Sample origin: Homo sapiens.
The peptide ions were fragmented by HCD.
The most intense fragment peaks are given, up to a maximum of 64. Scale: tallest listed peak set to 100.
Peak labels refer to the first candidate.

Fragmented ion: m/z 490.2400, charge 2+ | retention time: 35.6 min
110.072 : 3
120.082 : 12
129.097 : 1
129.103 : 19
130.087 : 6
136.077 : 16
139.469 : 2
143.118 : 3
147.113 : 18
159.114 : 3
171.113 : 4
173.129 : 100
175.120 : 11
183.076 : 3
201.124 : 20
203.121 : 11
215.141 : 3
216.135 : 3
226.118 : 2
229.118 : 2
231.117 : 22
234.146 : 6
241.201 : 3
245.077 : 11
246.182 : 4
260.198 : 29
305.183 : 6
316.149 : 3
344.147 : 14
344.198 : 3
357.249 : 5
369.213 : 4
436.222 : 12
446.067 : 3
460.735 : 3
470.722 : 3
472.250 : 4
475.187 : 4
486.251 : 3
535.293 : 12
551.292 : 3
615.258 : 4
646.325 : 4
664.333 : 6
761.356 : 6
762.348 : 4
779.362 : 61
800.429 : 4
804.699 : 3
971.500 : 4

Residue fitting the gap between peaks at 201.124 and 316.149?
The observed gap, 115.025, agrees with the residue mass of aspartate (D), 115.027.

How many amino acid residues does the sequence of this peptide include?
9 residues long.

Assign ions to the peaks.
y1 147.113
y2 234.146
y3 305.183
y4 436.222
y5 535.293
y6 664.333
y7 779.362
b2 201.124
b3 316.149
y1-H2O 129.103
y1-NH3 130.087
y2-H2O 216.135
y6-H2O 646.325
y7-H2O 761.356
a2 173.129
int(VM-CO) 203.121
int(LD) 229.118
int(VM) 231.117
int(DE) 245.077
int(DEV) 344.147
int(DEVM) 475.187

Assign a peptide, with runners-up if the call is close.
SLDEVMASK
ID confidence: 90%